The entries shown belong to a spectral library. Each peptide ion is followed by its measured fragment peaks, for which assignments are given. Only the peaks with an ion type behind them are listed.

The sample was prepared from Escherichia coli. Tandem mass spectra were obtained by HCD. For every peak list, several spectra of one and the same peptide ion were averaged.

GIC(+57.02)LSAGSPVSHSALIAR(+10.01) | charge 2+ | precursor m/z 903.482
<peaks>
1) 110.071=48% immonium H
2) 133.043=100% immonium C(cam)
3) 143.117=38% a2
4) 159.076=8% int SA
5) 169.133=18% int PV-CO
6) 171.112=25% b2
7) 183.112=10% int LS-H2O
8) 197.128=10% int PV
9) 201.123=11% int LS
10) 256.164=11% y2
11) 331.142=37% b3
12) 343.142=13% int C(+57.02)LS-H2O
13) 361.154=11% int C(+57.02)LS
14) 553.369=8% y5
15) 640.399=16% y6
16) 777.457=14% y7
17) 864.489=23% y8
18) 1060.611=57% y10
19) 1147.643=13% y11
20) 1204.666=29% y12
21) 1275.700=20% y13
22) 1362.733=29% y14
23) 1475.812=8% y15
</peaks>
Posterior probability: 99%

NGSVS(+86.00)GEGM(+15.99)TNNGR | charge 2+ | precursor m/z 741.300
<peaks>
1) 172.072=50% b2
2) 232.141=28% y2
3) 241.093=100% b3-H2O
4) 259.103=39% b3
5) 340.161=32% b4-H2O
6) 341.149=20% b4-NH3
7) 346.182=17% y3
8) 460.226=19% y4
9) 561.273=47% y5
10) 708.311=30% y6
11) 765.330=65% y7
12) 951.385=44% y9
13) 1060.429=23% y10-CH4SO
14) 1124.430=69% y10
15) 1223.485=23% y11
</peaks>
Posterior probability: 99%